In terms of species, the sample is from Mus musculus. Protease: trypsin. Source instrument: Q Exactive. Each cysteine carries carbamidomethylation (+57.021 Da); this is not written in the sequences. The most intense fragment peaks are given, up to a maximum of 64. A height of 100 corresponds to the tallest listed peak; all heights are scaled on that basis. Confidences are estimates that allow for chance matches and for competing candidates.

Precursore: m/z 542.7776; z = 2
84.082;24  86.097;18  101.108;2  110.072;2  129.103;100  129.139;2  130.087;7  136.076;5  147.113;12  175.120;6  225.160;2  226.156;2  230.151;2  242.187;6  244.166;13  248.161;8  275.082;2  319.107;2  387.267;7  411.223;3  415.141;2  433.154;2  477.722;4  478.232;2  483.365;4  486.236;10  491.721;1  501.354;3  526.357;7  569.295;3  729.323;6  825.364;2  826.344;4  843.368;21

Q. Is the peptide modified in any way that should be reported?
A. None to report.

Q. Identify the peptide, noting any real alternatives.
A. LKNCGTYTK
Certainty: very strong, 99%

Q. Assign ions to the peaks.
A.
imm K-17	84.082
imm L/I	86.097
imm K	101.108
y1-18	129.103
y1-17	130.087
imm Y	136.076
y1	147.113
b2-17	225.160
y2-18	230.151
b2	242.187
y2	248.161
internal CGT	319.107
y3	411.223
internal NCGT	433.154
y8-17^2	477.722
y8^2	486.236
y5	569.295
y6	729.323
y7-18	825.364
y7-17	826.344
y7	843.368

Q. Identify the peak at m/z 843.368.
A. What appears at m/z 843.368 is y7, namely the last 7 residues (NCGTYTK), charge 1+.

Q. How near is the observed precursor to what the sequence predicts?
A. From the calculated m/z, 542.7764, an error of +2.2 ppm follows.

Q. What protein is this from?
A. Ectonucleotide pyrophosphatase/phosphodiesterase family member 1 (Enpp1, P06802), residues 220 to 228.